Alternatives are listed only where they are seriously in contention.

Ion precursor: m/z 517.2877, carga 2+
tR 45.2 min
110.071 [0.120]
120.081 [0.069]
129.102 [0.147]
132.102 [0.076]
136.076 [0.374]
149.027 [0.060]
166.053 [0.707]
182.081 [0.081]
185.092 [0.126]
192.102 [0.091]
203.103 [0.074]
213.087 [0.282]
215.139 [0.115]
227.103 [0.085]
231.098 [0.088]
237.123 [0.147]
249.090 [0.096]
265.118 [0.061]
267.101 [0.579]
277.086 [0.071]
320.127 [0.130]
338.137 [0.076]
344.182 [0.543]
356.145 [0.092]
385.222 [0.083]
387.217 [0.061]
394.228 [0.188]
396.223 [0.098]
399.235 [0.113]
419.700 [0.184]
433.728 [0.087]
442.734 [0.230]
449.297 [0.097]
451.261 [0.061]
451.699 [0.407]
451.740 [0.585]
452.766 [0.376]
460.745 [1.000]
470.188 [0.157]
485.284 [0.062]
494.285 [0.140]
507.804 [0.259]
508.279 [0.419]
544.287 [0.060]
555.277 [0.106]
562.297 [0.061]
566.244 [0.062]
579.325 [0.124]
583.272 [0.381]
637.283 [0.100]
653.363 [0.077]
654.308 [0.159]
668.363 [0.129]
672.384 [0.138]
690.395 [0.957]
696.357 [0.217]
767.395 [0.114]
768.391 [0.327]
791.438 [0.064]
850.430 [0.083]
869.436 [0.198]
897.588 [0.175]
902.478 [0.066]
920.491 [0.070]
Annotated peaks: b5 (690.395) | b7 2+ (451.740) | y3 (344.182) | precursor-H2O 2+ (508.279) | y7 2+ (452.766) | immonium Y (136.076) | b7-H2O 2+ (442.734) | b6 2+ (394.228) | b5-H2O (672.384) | a2 (215.139) | b3 (399.235) | y6 2+ (396.223) | b6-H2O 2+ (385.222) | y1 (132.102) | b7 (902.478) | y6 (791.438) | b4 (562.297) | y6-H2O 2+ (387.217) | b4-H2O (544.287)
Candidate: ELRYKPDL (99%)
Mods: none
Chemical formula: C47H76N12O14
Monoisotopic mass: 1032.5604 Da
Precursor error: +0.4 ppm
Share of listed intensity explained: 37%
Protein match: Protein SON (SON, P18583)
Residues: 76-83
Stretches of unproven order: none
Likely also present: IPEENIATM[Oxidation], charge 2, m/z 517.25; its peaks: y1 (166.053) | y2 (267.101) | y3 (338.137) | b5 (583.272) | b6 (696.357) | b7 (767.395)

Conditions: Organism: Homo sapiens. Conditions of this sample: extract: HLA-I bound peptides (immunoprecipitation). No digest: the peptides were measured without adding a protease. Instrument: Orbitrap Fusion Lumos (fragmentation by HCD).